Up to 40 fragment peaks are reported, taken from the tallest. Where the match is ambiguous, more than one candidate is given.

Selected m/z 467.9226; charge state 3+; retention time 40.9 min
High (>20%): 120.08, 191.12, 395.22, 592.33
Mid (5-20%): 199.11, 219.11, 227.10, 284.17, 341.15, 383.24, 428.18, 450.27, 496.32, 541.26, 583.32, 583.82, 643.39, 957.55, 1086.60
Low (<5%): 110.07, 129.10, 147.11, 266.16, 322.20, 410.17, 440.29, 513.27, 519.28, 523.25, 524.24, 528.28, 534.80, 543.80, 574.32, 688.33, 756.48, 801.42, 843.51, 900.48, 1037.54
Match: AFPENSLFLVHK, probability 99%
Monoisotopic mass: 1400.7452 Da
Matched intensity: 92%
Backbone bonds with an ion: 10 of 11
Neutral mass: 1400.746 Da
Order not fixed by the main ion series: A1-F2
Assignments: y1 at 147.11, y2 at 284.17, y3 at 383.24, y4 at 496.32, y5 at 643.39, y5^2 at 322.20, y6 at 756.48, y7 at 843.51, y8 at 957.55, y9 at 1086.60, y9^2 at 543.80, y10^2 at 592.33, y10^3 at 395.22, b2 at 219.11, y1-H2O at 129.10, y2-H2O at 266.16, y9-H2O^2 at 534.80, y10-H2O^2 at 583.32, y10-NH3^2 at 583.82, a2 at 191.12, int PE-CO at 199.11, int PE at 227.10, int PEN at 341.15, int PENS at 428.18, int PENSL at 541.26, int PENSLF at 688.33, imm H at 110.07, imm F at 120.08

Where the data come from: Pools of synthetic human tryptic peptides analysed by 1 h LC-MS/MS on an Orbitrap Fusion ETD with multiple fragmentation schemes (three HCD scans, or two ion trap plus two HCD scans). Sample conditions: run type: standard. MS2 fragmentation method: HCD. Origin: chemical peptide synthesis.